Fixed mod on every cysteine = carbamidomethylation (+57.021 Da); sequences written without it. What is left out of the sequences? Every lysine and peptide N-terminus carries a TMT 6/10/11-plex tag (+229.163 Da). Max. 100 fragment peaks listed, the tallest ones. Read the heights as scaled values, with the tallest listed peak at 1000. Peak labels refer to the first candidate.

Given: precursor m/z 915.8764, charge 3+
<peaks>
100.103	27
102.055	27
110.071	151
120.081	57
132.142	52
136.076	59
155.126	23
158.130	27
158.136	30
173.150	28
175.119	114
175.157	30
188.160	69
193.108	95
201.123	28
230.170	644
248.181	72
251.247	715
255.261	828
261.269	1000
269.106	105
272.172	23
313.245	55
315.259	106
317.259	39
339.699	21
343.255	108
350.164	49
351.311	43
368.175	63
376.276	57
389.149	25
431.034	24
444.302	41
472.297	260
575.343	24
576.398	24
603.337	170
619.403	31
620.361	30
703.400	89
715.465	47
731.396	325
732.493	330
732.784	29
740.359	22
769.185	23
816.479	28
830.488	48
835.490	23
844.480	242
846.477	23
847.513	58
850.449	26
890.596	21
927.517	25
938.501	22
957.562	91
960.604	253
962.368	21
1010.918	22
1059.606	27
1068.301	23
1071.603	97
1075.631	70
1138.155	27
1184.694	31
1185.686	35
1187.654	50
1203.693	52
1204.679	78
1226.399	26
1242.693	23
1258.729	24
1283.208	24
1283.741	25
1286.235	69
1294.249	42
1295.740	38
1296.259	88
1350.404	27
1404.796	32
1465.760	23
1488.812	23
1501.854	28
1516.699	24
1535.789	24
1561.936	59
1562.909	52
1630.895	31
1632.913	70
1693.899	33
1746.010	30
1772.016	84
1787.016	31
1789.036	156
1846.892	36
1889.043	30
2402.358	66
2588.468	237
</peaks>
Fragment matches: {"tag ion": 230.17, "y(4)": 732.49, "b(4)": 731.40, "b(2)": 472.30, "y(6)": 960.60, "b(5)": 844.48, "b(3)": 603.34, "y(11)": 1789.04, "y(1)": 175.12, "b(1)": 343.26, "a(1)": 315.26, "b(7)": 1071.60, "b(6)": 957.56, "a(4)": 703.40, "y(11)-NH3": 1772.02, "y(8)": 1204.68, "y(7)": 1075.63, "y(9)": 1561.94, "y(5)": 847.51, "y(8)-NH3": 1187.65, "y(5)-NH3": 830.49, "y(4)-NH3": 715.47, "a(2)": 444.30, "y(3)": 619.40, "b(8)": 1184.69, "imm. E": 102.06, "int EMQ": 389.15, "a(3)": 575.34}
Best candidate: LEMQIINLKEDLDLSKR
Confidence in the match: confident, 99%
PTMs: only the fixed ones
Elemental formula: C113[13C]12H216N27[15N]3O35S
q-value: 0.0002
Protein: Rootletin (MGAL_10B030738, A0A8B6DTX0)
Measured neutral mass: 2744.607 Da
Order taken from the database: S15-K16

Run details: organism=Mytilus galloprovincialis. enzyme=trypsin. Measured on LTQ Orbitrap Elite.